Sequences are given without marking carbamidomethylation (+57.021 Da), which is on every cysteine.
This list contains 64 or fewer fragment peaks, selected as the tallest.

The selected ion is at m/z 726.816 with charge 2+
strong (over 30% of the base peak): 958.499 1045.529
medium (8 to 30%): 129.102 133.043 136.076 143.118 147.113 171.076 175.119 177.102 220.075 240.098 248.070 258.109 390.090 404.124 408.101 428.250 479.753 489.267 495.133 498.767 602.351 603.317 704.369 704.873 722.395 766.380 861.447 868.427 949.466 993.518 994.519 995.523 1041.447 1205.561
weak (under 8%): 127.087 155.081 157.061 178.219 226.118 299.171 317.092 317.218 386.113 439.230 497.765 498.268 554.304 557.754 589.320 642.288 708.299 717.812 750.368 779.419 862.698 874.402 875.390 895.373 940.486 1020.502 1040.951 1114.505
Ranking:
* CSCSP[+15.9949]GWIGDGIK (prob. 40%)
* CSCSPGW[+15.9949]IGDGIK (prob. 35%)
* anything else (prob. 25%)
Localization is not certain.
Peak labels (first sequence):
  129.10 y1-H2O
  133.04 a1
  147.11 y1
  171.08 P[+15.9949]G internal
  220.08 a2
  240.10 SP[+15.9949]G-H2O internal
  248.07 b2
  258.11 SP[+15.9949]G internal
  317.22 y3
  390.09 b3-H2O
  408.10 b3
  479.75 y9(2+)
  489.27 y5
  495.13 b4
  602.35 y6
  642.29 P[+15.9949]GWIGD internal
  717.81 parent-H2O(2+)
  940.49 y9-H2O
  958.50 y9
  1045.53 y10
  1205.56 y11

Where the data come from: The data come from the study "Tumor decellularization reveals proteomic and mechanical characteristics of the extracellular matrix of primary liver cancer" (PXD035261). This sample is of Homo sapiens origin. Digestion enzyme: trypsin. Instrument used: Orbitrap Fusion Lumos. Fragmentation used: HCD.